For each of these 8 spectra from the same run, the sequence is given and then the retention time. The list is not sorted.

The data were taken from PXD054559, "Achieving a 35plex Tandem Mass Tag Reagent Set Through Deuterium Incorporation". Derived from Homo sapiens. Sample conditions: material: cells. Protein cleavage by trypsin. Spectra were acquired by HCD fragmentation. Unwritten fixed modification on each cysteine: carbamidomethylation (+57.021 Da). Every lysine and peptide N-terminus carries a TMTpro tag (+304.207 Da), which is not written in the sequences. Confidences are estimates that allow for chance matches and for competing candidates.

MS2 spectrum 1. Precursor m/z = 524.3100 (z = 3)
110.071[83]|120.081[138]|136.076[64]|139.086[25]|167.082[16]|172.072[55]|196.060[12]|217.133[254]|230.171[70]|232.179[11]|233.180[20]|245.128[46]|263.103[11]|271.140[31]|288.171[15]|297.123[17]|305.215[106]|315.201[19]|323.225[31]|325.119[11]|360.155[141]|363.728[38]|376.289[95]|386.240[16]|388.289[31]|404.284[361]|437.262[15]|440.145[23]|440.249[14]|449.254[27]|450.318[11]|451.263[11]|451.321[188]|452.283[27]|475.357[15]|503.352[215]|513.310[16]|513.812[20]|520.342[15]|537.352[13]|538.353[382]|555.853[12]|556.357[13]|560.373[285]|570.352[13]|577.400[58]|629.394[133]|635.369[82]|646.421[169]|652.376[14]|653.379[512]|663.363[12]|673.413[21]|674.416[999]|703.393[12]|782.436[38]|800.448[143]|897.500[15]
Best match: VVGNPFDSK (99%)
Fragment annotation: 120.081 = immonium F | 172.072 = int(GN) | 217.133 = int(PF-CO) | 245.128 = int(PF) | 263.103 = int(FD) | 271.140 = int(VGN) | 305.215 = cleaved tag | 360.155 = int(PFD) | 376.289 = a1 | 404.284 = b1 | 440.249 = y5-H2O^2+ | 449.254 = y5^2+ | 451.321 = y1 | 475.357 = a2 | 503.352 = b2 | 520.342 = y2-H2O | 538.353 = y2 | 560.373 = b3 | 635.369 = y3-H2O | 646.421 = a4 | 653.379 = y3 | 674.416 = b4 | 782.436 = y4-H2O | 800.448 = y4 | 897.500 = y5
RT (min): 51.5

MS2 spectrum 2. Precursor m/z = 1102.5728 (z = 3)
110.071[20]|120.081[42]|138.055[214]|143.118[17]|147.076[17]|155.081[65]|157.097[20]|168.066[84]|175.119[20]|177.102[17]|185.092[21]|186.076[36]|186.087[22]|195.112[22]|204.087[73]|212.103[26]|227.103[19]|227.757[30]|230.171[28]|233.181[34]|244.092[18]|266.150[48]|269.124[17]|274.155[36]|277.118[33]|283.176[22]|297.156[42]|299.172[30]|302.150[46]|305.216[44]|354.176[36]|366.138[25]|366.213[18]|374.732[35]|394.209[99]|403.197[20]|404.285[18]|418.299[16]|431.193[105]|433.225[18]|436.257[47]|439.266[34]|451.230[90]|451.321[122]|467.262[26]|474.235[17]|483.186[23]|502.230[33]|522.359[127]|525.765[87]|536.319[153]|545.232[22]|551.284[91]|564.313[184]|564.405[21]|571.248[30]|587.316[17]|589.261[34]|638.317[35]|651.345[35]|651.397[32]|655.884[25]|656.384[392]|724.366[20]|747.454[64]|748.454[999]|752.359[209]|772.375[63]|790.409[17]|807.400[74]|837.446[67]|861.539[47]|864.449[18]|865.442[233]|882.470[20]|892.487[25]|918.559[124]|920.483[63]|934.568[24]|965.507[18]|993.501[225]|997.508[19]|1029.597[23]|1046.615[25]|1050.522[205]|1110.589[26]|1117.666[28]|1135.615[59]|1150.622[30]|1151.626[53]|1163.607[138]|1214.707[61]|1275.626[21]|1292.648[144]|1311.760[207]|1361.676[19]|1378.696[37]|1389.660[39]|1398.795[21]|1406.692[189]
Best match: MDSNIQGIENPGFEASPPAQGIPEAK (99%)
Fragment annotation: 120.081 = immonium F | 155.081 = int(PG) | 157.097 = int(SP-CO) | 185.092 = int(SP) | 186.087 = int(QG) | 195.112 = int(PP) | 212.103 = int(NP) | 227.103 = int(PE) | 244.092 = int(EN) | 266.150 = int(PPA) | 269.124 = int(NPG) | 277.118 = int(FE) | 297.156 = int(PAQ) | 299.172 = int(IQG) | 302.150 = int(PGF) | 305.216 = cleaved tag | 354.176 = int(PAQG) | 366.213 = y4-NH3^2+ | 374.732 = y4^2+ | 394.209 = int(PPAQ) | 431.193 = int(PGFE) | 436.257 = b1 | 451.230 = int(PPAQG) | 451.321 = y1 | 467.262 = int(PAQGI) | 502.230 = int(PGFEA) | 522.359 = y2 | 551.284 = b2 | 564.313 = int(PPAQGI) | 589.261 = int(PGFEAS) | 638.317 = b3 | 651.397 = y3 | 656.384 = y10^2+ | 724.366 = a4 | 748.454 = y4 | 752.359 = b4 | 837.446 = a5 | 861.539 = y5 | 865.442 = b5 | 918.559 = y6 | 965.507 = a6 | 993.501 = b6 | 1029.597 = y7-NH3 | 1046.615 = y7 | 1050.522 = b7 | 1117.666 = y8 | 1135.615 = a8 | 1163.607 = b8 | 1214.707 = y9 | 1275.626 = b9-NH3 | 1292.648 = b9 | 1311.760 = y10 | 1378.696 = a10 | 1389.660 = b10-NH3 | 1398.795 = y11 | 1406.692 = b10
RT (min): 69.7

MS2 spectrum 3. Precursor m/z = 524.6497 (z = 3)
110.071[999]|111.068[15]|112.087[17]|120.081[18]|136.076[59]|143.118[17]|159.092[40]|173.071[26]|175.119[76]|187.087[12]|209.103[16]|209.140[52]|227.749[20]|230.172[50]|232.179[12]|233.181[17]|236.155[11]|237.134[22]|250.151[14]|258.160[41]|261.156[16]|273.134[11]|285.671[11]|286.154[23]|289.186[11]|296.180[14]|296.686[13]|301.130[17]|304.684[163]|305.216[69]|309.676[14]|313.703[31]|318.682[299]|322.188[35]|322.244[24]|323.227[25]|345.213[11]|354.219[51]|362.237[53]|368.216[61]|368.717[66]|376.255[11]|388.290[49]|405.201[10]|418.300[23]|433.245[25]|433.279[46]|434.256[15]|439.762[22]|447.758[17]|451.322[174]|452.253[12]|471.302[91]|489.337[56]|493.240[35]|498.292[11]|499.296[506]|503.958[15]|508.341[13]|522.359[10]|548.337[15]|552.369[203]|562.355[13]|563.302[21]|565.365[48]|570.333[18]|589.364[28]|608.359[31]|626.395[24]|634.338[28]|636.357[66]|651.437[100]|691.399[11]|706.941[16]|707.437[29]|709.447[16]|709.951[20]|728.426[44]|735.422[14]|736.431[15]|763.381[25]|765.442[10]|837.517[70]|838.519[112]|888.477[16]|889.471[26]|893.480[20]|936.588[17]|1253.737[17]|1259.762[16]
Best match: GHHVWVTK (99%)
Fragment annotation: 110.071 = immonium H | 159.092 = immonium W | 209.140 = int(HV-CO) | 237.134 = int(HV) | 250.151 = b2^2+ | 258.160 = int(VW-CO) | 286.154 = int(VW) | 305.216 = cleaved tag | 309.676 = b3-H2O^2+ | 318.682 = b3^2+ | 362.237 = b1 | 368.216 = b4^2+ | 451.322 = y1 | 452.253 = b5-H2O^2+ | 471.302 = a2 | 499.296 = b2 | 552.369 = y2 | 608.359 = a3 | 636.357 = b3 | 651.437 = y3 | 735.422 = b4 | 837.517 = y4 | 936.588 = y5
RT (min): 16.6

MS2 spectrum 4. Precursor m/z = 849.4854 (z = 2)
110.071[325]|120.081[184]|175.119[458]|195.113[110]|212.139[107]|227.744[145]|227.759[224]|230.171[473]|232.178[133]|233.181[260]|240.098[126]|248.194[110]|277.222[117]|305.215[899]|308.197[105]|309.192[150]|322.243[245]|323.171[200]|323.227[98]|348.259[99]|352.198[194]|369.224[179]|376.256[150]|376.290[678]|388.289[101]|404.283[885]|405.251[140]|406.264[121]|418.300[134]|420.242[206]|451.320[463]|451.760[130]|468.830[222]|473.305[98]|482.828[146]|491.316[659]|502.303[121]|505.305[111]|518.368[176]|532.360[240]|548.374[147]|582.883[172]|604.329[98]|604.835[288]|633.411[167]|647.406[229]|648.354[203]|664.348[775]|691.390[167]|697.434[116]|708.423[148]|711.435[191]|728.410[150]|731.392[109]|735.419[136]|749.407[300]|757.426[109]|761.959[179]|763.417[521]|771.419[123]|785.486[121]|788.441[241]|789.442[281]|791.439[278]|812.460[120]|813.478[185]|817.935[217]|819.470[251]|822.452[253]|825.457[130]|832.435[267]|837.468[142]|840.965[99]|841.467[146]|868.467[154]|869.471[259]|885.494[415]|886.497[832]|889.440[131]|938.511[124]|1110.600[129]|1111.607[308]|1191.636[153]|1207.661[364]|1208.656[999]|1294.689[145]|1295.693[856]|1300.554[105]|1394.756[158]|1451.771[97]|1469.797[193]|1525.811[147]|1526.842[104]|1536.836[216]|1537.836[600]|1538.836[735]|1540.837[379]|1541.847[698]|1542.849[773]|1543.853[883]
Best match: VSPPQPPPPQPPR (99%)
Fragment annotation: 175.119 = y1 | 305.215 = cleaved tag | 352.198 = y3-NH3 | 369.224 = y3 | 376.290 = a1 | 404.283 = b1 | 473.305 = b2-H2O | 491.316 = b2 | 604.329 = y11^2+ | 691.390 = y6 | 771.419 = y7-NH3 | 785.486 = a5 | 788.441 = y7 | 813.478 = b5 | 840.965 = precursor-NH3^2+ | 841.467 = precursor-NH3^2+ isotope | 868.467 = y8-NH3 | 885.494 = y8 | 1110.600 = y10 | 1207.661 = y11 | 1294.689 = y12
RT (min): 30.0

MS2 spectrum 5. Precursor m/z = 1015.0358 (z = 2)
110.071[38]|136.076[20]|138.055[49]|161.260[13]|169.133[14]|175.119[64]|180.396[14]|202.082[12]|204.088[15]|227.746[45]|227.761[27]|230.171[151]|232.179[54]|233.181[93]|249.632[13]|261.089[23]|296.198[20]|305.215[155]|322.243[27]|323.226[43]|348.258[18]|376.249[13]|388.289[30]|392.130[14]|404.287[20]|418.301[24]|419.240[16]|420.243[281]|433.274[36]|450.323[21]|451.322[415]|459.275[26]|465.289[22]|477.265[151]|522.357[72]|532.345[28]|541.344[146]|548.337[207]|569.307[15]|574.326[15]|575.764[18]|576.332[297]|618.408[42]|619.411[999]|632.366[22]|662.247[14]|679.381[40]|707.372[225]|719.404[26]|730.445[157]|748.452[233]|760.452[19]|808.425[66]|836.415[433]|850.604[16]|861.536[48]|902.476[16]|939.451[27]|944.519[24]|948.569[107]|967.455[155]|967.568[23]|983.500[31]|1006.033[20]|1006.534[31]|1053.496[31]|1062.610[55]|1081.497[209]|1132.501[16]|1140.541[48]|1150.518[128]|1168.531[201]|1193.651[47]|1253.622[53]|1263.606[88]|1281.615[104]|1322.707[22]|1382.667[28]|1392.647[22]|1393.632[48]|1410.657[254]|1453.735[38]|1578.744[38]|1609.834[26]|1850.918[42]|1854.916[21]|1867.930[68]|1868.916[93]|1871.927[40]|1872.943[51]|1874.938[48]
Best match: DGVMEMNSIEPAK (99%)
Fragment annotation: 202.082 = int(NS) | 261.089 = int(ME) | 305.215 = cleaved tag | 392.130 = int(MEM) | 420.243 = b1 | 451.322 = y1 | 477.265 = b2 | 522.357 = y2 | 548.337 = a3 | 576.332 = b3 | 619.411 = y3 | 679.381 = a4 | 707.372 = b4 | 730.445 = y4-H2O | 748.452 = y4 | 808.425 = a5 | 836.415 = b5 | 861.536 = y5 | 948.569 = y6 | 967.455 = b6 | 1006.033 = precursor-H2O^2+ | 1006.534 = precursor-H2O^2+ isotope | 1062.610 = y7 | 1081.497 = b7 | 1140.541 = a8 | 1150.518 = b8-H2O | 1168.531 = b8 | 1193.651 = y8 | 1253.622 = a9 | 1263.606 = b9-H2O | 1281.615 = b9 | 1322.707 = y9 | 1382.667 = a10 | 1392.647 = b10-H2O | 1393.632 = b10-NH3 | 1410.657 = b10 | 1453.735 = y10 | 1578.744 = b12 | 1609.834 = y12
RT (min): 52.7

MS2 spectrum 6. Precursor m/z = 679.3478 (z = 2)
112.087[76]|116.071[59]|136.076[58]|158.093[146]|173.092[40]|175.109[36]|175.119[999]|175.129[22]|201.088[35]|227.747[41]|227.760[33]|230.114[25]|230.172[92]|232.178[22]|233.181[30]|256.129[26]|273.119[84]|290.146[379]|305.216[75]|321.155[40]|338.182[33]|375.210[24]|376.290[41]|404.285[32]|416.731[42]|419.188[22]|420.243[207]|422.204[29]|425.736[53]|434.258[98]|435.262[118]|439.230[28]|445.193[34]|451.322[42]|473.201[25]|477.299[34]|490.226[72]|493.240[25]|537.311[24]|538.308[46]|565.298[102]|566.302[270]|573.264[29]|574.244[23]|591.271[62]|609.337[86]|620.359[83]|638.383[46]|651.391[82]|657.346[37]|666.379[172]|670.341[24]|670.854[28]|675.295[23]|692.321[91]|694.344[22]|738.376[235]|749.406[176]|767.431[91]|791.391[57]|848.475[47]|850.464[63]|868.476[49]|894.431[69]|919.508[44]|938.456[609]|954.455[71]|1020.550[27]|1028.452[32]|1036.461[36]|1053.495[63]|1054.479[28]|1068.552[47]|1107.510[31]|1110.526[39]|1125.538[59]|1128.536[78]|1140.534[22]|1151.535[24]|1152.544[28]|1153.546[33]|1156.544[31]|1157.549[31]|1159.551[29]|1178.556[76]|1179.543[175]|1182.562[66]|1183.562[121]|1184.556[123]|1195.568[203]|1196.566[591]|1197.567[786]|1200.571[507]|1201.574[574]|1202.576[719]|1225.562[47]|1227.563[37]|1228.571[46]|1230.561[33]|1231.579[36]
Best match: DFVTTAEDR (99%)
Fragment annotation: 112.087 = immonium R-NH3 | 158.093 = y1-NH3 | 175.119 = y1 | 273.119 = y2-NH3 | 290.146 = y2 | 305.216 = cleaved tag | 419.188 = y3 | 420.243 = b1 | 473.201 = y4-NH3 | 490.226 = y4 | 573.264 = y5-H2O | 574.244 = y5-NH3 | 591.271 = y5 | 638.383 = a3 | 666.379 = b3 | 670.341 = precursor-H2O^2+ | 675.295 = y6-NH3 | 692.321 = y6 | 767.431 = b4 | 791.391 = y7 | 850.464 = b5-H2O | 868.476 = b5 | 938.456 = y8 | 1068.552 = b7
Probably mixed in: VTDEVATYR/2 at m/z 679.37, with 338.182 = y2 | 439.230 = y3 | 609.337 = y5 | 620.359 = b3 | 738.376 = y6 | 848.475 = b5 | 919.508 = b6 | 954.455 = y8 | 1020.550 = b7
RT (min): 25.2

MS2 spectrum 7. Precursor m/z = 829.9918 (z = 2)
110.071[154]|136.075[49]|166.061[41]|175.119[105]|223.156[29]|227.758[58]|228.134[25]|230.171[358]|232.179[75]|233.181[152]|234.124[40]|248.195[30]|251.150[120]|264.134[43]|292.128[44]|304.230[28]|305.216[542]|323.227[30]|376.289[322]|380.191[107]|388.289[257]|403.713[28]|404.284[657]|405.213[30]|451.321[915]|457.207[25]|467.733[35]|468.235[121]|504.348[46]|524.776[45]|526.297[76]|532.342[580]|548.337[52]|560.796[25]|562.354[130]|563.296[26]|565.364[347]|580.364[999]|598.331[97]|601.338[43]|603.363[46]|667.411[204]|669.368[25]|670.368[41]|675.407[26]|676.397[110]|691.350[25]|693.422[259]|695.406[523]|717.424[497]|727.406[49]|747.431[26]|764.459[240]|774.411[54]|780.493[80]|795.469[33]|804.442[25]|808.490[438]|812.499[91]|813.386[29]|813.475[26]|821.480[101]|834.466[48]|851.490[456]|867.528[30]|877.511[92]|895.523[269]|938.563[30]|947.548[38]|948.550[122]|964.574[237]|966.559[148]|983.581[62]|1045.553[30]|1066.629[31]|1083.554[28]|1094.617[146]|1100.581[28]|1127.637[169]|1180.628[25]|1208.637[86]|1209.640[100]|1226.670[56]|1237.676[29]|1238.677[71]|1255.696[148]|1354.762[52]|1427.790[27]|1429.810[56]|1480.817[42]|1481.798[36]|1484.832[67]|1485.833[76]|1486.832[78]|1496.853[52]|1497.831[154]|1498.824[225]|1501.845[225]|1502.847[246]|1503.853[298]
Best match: VQYLSAQNK (99%)
Fragment annotation: 136.075 = immonium Y | 264.134 = int(QY-CO) | 292.128 = int(QY) | 305.216 = cleaved tag | 376.289 = a1 | 404.284 = b1 | 405.213 = int(QYL) | 451.321 = y1 | 504.348 = a2 | 532.342 = b2 | 548.337 = y2-NH3 | 565.364 = y2 | 667.411 = a3 | 675.407 = y3-H2O | 676.397 = y3-NH3 | 693.422 = y3 | 695.406 = b3 | 747.431 = y4-NH3 | 764.459 = y4 | 780.493 = a4 | 808.490 = b4 | 821.480 = precursor-NH3^2+ | 834.466 = y5-NH3 | 851.490 = y5 | 867.528 = a5 | 877.511 = b5-H2O | 895.523 = b5 | 938.563 = a6 | 947.548 = y6-NH3 | 948.550 = b6-H2O | 964.574 = y6 | 966.559 = b6 | 1066.629 = a7 | 1094.617 = b7 | 1127.637 = y7 | 1238.677 = y8-NH3 | 1255.696 = y8
RT (min): 36.3

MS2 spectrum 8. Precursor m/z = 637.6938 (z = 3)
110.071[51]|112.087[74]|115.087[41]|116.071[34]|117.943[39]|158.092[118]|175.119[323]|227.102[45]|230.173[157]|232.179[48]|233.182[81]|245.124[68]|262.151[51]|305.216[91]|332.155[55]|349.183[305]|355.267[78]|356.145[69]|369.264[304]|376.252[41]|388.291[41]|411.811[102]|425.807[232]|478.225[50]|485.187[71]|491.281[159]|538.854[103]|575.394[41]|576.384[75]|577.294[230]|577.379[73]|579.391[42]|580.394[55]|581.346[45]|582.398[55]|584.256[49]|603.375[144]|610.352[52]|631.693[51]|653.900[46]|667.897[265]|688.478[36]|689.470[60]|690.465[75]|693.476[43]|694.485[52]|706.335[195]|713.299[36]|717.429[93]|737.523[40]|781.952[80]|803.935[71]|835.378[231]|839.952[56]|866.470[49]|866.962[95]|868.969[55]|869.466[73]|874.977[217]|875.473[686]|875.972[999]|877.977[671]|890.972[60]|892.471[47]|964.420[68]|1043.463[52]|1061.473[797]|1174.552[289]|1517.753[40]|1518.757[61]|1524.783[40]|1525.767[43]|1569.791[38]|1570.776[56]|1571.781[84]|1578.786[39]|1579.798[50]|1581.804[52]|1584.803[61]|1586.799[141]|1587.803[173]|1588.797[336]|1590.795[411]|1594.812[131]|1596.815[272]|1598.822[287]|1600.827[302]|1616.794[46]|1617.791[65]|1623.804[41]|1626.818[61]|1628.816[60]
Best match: KLPEEEVESSR (99%)
Fragment annotation: 112.087 = immonium R-NH3 | 158.092 = y1-NH3 | 175.119 = y1 | 245.124 = y2-NH3 | 262.151 = y2 | 305.216 = cleaved tag | 332.155 = y3-NH3 | 349.183 = y3 | 356.145 = int(PEE) | 369.264 = b1^2+ | 425.807 = b2^2+ | 478.225 = y4 | 485.187 = int(PEEE) | 538.854 = b4^2+ | 577.294 = y5 | 584.256 = int(PEEEV) | 603.375 = b5^2+ | 631.693 = precursor-H2O^3+ | 667.897 = b6^2+ | 706.335 = y6 | 713.299 = int(PEEEVE) | 717.429 = b7^2+ | 737.523 = b1 | 781.952 = b8^2+ | 835.378 = y7 | 964.420 = y8 | 1043.463 = y9-H2O | 1061.473 = y9 | 1174.552 = y10
RT (min): 22.7